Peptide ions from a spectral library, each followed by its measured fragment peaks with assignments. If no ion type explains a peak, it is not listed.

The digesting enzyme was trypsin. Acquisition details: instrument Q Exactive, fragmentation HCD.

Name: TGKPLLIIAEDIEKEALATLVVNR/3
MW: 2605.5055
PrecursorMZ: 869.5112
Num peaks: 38
186.124 19 int(GK)
211.144 7 int(PL)
269.161 4 b3-H2O
287.171 19 b3
289.161 3 y2
324.228 12 int(PLL)
388.230 6 y3
437.312 10 int(PLLI)
487.299 10 y4
497.309 5 b5
550.396 4 int(PLLII)
600.383 7 y5
607.367 6 y11++
610.392 12 b6
701.430 20 y6
723.476 12 b7
772.467 28 y7
816.823 5 y22+++
825.970 5 b15++
836.562 7 b8
861.488 6 b16++
885.551 18 y8
885.983 9 y16++
918.032 3 b17++
942.525 16 y17++
956.588 19 y9
999.068 18 y18++
1055.611 13 y19++
1085.631 20 y10
1112.154 6 y20++
1151.671 9 b11
1160.679 100 y21++
1213.729 9 y11
1342.769 8 y12
1393.795 6 b13
1570.882 3 y14
1699.921 3 y15
1770.956 6 y16
Estimated probability: 99%